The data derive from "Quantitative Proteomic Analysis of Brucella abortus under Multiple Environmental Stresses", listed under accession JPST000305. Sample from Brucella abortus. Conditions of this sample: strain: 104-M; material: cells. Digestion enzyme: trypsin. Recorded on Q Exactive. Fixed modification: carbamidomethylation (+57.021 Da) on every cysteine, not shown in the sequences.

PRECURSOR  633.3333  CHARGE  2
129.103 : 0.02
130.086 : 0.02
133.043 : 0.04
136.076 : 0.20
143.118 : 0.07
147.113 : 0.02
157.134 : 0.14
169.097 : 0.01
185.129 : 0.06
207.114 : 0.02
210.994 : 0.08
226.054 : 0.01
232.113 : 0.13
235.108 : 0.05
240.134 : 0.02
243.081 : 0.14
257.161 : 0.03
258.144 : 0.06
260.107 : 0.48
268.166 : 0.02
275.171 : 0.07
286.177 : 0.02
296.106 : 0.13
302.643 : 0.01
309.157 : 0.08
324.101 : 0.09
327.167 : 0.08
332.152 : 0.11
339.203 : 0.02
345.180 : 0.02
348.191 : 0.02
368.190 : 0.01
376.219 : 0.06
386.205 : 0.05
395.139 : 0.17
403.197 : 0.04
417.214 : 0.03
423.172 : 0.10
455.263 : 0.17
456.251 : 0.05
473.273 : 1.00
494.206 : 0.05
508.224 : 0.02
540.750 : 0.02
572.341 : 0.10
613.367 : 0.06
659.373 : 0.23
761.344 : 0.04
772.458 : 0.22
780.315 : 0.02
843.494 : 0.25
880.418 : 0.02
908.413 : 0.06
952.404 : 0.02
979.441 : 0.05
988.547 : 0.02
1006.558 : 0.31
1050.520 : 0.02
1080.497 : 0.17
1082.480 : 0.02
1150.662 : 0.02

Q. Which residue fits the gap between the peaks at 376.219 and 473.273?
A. The gap amounts to 97.054; the matching residue is proline (P) at residue mass 97.053.

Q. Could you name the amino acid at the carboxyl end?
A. K = lysine.

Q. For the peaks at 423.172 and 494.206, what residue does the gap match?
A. The residue matching the gap of 71.034 is alanine (A), residue mass 71.037.

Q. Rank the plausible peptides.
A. VCYALSVPTQK
P(correct): 99%
Competing matches: nothing close

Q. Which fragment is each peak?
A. 473.273 -> y4, 260.107 -> b2, 1006.558 -> y9, 843.494 -> y8, 659.373 -> y6, 772.458 -> y7, 136.076 -> imm(Y), 455.263 -> y4-H2O, 395.139 -> int(CYA), 157.134 -> int(AL-CO), 232.113 -> a2, 296.106 -> int(CY-CO), 423.172 -> b3, 572.341 -> y5, 324.101 -> int(CY), 327.167 -> int(PTQ), 309.157 -> int(PTQ-H2O), 275.171 -> y2, 376.219 -> y3, 258.144 -> y2-NH3, 185.129 -> int(AL), 494.206 -> b4, 456.251 -> y4-NH3, 235.108 -> int(YA), 133.043 -> imm(C(cam)), 257.161 -> y2-H2O, 147.113 -> y1, 348.191 -> int(YAL), 129.103 -> y1-H2O, 508.224 -> int(CYAL), 130.086 -> y1-NH3, 988.547 -> y9-H2O, 207.114 -> int(YA-CO)

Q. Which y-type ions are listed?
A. y1, y2, y3, y4, y5, y6, y7, y8 and y9.

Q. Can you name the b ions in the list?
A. b2, b3 and b4.

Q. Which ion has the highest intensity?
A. For m/z 473.273, the assignment is y4: the last 4 residues (PTQK), charge 1+.

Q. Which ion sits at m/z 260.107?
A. That peak, m/z 260.107, is b2: the first 2 residues (VC), charge 1+.